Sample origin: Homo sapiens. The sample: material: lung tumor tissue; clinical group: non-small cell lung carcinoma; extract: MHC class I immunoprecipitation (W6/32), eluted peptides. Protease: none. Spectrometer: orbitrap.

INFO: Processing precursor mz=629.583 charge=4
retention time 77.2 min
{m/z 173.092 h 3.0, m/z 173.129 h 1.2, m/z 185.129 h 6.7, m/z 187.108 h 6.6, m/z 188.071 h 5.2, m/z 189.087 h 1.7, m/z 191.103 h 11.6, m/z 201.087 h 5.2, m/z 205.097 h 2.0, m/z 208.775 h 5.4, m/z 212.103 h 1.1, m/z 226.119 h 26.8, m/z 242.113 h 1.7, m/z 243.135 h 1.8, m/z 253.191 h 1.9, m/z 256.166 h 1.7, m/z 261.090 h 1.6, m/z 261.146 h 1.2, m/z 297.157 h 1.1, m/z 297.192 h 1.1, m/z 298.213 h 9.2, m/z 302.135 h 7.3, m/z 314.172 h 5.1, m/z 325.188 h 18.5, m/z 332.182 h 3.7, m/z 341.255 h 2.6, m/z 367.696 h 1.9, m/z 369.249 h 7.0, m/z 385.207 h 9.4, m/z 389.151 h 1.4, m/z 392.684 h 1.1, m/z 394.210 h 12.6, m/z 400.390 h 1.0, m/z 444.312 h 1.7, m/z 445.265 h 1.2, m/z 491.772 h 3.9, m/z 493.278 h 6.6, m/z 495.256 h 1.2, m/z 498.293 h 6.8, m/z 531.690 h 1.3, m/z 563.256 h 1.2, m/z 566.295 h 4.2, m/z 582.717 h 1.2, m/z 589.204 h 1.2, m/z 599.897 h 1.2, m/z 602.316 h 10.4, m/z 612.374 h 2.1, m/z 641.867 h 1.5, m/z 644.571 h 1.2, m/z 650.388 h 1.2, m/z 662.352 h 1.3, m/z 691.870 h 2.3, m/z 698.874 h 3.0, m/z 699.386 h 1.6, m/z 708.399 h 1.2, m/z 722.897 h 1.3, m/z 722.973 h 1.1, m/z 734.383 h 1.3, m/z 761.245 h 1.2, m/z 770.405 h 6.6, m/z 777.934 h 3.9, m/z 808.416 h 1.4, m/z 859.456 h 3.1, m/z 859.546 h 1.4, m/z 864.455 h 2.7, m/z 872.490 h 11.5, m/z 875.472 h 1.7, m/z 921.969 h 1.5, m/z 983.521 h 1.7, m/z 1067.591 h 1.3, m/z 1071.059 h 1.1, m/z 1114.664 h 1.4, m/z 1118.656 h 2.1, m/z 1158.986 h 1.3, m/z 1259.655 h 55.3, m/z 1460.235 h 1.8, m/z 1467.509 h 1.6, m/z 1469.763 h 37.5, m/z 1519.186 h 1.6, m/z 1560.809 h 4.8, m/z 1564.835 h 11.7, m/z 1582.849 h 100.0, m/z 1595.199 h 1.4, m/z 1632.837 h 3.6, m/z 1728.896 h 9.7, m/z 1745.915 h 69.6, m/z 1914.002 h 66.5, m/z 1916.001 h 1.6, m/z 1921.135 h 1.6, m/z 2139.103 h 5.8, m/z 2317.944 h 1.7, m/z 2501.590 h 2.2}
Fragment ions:
| m/z | ion |
|---|---|
| 191.103 | y2 +TA |
| 602.316 | y6 |
| 770.405 | y8 +PA |
| 187.108 | b2 +SV |
| 302.135 | b3 +D |
| 691.870 | b12 2+ |
| 1469.763 | b13 +S |
| 1582.849 | b14 +I |
| 1745.915 | b15 +Y |
| 1914.002 | b17 +PA |
| 2139.103 | b19 +PQ |
| 173.092 | y2-H2O |
| 1564.835 | b14-H2O |
| 1728.896 | b15-NH3 |
| 864.455 | b15-H2O 2+ |
| 189.087 | internal ST |
| 226.119 | internal PQ |
| 243.135 | internal LE |
| 297.157 | internal APQ |
| 325.188 | internal PQV |
| 394.210 | internal PAPQ |
| 493.278 | internal PAPQV |
Best candidate: SVDYGKKSKLEFSIYPAPQVSTA, probability 90%
Elemental formula: C115H179N27O36
Explained intensity: 64%
Bonds covered: 9 of 22
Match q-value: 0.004
Precursor neutral mass: 2514.303 Da
Stretches of unproven order: S1-V2, Y4-F12, P16-A17, P18-Q19, V20-S21, T22-A23